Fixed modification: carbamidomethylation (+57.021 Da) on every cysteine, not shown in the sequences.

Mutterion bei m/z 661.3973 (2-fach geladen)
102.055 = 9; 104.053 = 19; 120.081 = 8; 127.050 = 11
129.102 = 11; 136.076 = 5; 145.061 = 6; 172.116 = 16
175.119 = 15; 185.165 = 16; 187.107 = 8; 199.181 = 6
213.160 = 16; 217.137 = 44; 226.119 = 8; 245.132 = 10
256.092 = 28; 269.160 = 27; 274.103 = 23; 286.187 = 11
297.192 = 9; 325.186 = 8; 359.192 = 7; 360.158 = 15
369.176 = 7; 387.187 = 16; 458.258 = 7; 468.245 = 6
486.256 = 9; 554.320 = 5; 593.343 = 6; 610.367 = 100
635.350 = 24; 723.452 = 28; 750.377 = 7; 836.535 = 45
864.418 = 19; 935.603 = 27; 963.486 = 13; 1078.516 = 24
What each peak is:
y6 610.367
y8 836.535
y7 723.452
b3-H2O 256.092
y2-NH3 269.160
y9 935.603
b3 274.103
b4 387.187
IV-CO internal 185.165
IV internal 213.160
b2-H2O 127.050
y2 286.187
b5 486.256
imm. E 102.055
PAGV internal 325.186
PAG internal 226.119
b4-H2O 369.176
a4 359.192
a5 458.258
b2 145.061
b5-H2O 468.245
y6-NH3 593.343
Best match: GSEIVLIPAGVPR(+14.02), 65%; or something unlisted, 35%
Measured neutral mass: 1320.780 Da

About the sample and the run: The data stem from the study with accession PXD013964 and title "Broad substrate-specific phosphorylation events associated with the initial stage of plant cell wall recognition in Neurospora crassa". Sampled organism(s): Neurospora crassa. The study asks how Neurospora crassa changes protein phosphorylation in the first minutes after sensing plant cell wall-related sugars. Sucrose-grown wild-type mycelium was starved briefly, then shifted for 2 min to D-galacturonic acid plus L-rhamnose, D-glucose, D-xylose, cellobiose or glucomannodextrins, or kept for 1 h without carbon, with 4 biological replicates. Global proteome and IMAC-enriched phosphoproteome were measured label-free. Recorded for this sample: strain: FGSC 2489; genotype: wild type; medium: Vogel's salts, pre-grown on 2% sucrose; treatment: glucomannodextrins; dose: 2 mM; time: 2 minute. enzyme=trypsin. The mass spectrometer used for acquisition was Q Exactive.